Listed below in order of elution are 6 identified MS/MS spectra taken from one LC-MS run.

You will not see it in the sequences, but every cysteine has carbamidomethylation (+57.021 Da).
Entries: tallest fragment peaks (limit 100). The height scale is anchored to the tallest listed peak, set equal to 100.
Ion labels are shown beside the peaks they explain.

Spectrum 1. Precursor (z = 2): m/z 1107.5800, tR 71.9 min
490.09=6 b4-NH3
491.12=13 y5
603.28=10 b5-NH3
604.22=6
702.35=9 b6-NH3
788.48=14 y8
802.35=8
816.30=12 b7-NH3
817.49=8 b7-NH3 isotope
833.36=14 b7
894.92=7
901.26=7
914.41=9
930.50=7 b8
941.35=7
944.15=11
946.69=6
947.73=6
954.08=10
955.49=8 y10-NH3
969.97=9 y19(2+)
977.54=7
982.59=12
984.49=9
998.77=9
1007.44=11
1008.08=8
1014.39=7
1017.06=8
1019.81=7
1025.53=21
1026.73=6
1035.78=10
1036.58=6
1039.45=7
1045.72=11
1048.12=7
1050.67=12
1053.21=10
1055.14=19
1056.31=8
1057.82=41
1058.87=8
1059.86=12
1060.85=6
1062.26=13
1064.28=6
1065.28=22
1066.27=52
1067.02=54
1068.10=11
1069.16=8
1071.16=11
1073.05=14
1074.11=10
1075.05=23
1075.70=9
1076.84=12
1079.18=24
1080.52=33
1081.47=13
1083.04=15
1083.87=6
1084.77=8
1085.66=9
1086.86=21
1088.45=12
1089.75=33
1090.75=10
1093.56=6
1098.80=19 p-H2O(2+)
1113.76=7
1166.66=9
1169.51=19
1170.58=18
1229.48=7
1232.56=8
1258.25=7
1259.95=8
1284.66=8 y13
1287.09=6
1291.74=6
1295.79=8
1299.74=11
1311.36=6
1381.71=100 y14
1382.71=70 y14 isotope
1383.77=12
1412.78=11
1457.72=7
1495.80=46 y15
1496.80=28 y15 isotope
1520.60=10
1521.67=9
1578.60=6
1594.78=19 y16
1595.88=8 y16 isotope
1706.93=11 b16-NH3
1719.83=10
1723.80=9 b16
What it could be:
- QFCAIVNPPQSAILAIGSAEK [99%]
Modifications: only the fixed ones
Error: -2.7 ppm
Residues whose order the peaks leave open: Q1-F2, C3-I5, P9-I13, L14-I16, G17-K21

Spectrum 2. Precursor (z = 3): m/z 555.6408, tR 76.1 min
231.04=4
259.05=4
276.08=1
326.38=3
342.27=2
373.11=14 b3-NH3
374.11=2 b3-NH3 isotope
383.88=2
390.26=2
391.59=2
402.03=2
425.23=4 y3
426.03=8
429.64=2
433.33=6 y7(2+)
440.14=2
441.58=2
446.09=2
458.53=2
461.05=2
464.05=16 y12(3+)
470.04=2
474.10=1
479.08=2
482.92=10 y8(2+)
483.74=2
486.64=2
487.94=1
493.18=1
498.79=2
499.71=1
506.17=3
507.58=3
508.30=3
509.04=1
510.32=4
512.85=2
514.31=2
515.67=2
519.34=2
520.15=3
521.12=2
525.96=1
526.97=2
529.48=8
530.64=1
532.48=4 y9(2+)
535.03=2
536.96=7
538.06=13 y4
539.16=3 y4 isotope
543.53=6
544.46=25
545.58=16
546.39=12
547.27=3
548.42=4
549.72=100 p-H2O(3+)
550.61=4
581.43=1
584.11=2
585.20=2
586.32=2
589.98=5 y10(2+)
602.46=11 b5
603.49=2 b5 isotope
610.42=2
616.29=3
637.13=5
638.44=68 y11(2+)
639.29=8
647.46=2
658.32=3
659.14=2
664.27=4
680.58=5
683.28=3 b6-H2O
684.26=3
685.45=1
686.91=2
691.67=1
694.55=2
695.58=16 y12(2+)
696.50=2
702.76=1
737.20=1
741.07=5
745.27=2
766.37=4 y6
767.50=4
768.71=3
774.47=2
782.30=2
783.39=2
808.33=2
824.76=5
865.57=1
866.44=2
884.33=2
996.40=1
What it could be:
- QFNPDVVVDLIHLR [99%]
Modifications: none
Error: -2.4 ppm
Residues whose order the peaks leave open: Q1-F2, D9-L10, H12-R14

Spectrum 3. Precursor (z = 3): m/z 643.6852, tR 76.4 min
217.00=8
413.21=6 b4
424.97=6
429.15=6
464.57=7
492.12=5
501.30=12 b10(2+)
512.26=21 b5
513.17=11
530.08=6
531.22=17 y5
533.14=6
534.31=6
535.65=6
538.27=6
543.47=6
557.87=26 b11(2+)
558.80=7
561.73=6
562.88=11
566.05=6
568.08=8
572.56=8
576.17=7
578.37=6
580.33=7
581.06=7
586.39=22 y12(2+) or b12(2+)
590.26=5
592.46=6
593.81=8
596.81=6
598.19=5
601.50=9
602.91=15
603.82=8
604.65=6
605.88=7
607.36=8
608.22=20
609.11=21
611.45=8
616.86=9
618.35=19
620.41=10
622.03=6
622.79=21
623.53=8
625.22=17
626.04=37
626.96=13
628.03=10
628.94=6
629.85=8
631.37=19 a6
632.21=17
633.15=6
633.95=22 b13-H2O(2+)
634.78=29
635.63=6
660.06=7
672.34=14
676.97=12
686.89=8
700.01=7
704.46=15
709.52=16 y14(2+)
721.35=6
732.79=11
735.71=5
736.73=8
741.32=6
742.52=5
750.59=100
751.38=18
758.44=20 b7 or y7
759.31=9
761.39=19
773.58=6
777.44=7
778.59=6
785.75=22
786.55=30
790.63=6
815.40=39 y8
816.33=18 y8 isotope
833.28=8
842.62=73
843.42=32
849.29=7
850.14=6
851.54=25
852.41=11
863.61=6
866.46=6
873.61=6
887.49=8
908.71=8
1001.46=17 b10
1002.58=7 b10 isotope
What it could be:
- ANNLVFVSGVLGLNPETGK [90%]
Modifications: none
Error: -1.5 ppm
Residues whose order the peaks leave open: A1-L4, F6-V10, G12-N14, P15-K19

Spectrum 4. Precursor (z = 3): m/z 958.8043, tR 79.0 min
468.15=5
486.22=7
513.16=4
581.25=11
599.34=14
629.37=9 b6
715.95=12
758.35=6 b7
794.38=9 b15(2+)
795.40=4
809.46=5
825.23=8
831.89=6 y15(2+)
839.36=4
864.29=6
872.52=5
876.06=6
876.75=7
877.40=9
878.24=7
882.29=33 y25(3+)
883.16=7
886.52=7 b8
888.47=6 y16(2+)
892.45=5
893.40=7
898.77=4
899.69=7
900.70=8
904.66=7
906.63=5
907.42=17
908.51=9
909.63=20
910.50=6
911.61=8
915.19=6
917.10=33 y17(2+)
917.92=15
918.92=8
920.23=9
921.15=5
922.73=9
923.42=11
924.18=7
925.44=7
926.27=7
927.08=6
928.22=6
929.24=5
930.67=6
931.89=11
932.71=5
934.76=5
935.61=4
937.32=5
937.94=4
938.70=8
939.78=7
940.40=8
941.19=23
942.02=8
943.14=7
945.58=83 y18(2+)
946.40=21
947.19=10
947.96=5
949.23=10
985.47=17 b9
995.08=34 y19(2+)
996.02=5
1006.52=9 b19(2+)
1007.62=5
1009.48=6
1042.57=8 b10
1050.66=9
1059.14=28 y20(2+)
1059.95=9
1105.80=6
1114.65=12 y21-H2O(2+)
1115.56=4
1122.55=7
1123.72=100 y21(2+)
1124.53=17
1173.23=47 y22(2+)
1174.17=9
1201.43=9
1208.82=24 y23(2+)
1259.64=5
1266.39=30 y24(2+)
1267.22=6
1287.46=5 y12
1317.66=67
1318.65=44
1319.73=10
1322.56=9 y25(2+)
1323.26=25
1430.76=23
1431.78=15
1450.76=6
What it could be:
- MVLDAVEQVGGIYLVTADHGNAEDMVK [99%]
Modifications: none
Error: -1.0 ppm
Residues whose order the peaks leave open: M1-V2, Y13-V15, T16-H19, G20-K27

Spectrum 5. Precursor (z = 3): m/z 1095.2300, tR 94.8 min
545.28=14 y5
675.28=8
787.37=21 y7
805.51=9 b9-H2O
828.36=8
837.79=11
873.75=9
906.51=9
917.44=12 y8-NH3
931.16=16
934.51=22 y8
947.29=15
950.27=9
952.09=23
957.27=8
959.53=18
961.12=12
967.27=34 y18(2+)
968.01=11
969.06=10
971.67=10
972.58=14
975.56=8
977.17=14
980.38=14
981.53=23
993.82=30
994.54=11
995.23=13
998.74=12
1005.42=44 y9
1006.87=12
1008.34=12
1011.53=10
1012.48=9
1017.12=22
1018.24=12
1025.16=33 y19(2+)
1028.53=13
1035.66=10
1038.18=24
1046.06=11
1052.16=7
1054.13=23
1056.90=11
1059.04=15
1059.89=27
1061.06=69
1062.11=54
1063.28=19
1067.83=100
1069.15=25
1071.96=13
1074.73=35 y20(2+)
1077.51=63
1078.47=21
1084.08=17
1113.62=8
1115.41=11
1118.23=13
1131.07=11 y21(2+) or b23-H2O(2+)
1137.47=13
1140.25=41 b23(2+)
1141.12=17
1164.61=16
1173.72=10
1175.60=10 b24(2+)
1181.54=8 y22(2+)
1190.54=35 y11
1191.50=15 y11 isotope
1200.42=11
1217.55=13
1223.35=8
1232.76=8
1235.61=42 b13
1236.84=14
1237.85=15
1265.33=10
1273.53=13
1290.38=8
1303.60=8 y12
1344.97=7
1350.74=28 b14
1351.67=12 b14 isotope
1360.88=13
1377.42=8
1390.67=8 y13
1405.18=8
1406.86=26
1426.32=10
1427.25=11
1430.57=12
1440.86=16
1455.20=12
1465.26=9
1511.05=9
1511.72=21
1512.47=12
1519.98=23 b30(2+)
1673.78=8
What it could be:
- GQGTGPVLIVTLVDPETESSINAAM[+15.9949]LEEGLAR [90%]
Modifications: oxidation on M25
Error: +0.9 ppm
Residues whose order the peaks leave open: G1-V10, T11-L12, P15-S19, N22-A23, L26-E27, E28-L30, A31-R32

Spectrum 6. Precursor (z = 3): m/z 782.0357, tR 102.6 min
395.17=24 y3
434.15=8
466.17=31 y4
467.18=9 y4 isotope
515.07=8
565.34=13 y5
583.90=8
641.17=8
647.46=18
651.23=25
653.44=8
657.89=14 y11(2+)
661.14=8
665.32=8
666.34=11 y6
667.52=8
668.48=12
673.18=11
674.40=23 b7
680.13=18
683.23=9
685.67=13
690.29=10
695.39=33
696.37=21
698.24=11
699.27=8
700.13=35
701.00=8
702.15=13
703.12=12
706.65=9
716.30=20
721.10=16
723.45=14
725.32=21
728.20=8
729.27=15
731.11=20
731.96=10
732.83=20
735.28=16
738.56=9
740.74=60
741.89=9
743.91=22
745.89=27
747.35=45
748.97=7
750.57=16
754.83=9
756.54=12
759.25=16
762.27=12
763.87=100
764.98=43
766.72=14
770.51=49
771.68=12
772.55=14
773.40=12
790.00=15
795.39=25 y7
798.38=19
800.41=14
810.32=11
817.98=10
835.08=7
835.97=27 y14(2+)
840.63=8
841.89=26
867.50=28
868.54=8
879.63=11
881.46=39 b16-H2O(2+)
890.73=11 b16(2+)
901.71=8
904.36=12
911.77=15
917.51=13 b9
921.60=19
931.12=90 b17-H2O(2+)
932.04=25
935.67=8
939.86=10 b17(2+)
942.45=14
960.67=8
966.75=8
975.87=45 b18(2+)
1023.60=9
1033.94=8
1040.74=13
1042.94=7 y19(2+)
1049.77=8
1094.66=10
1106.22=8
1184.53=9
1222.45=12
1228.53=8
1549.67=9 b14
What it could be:
- LFDGAAVENLMDCIETVAGYR [90%]
Modifications: only the fixed ones
Error: -1.0 ppm
Residues whose order the peaks leave open: L1-F2, D3-V7, E8-N9, M11-I14, G19-R21

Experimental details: Peptides were generated by digestion with trypsin. The data were collected using CID fragmentation. Fragment masses are of low resolution, good to about 0.5 m/z.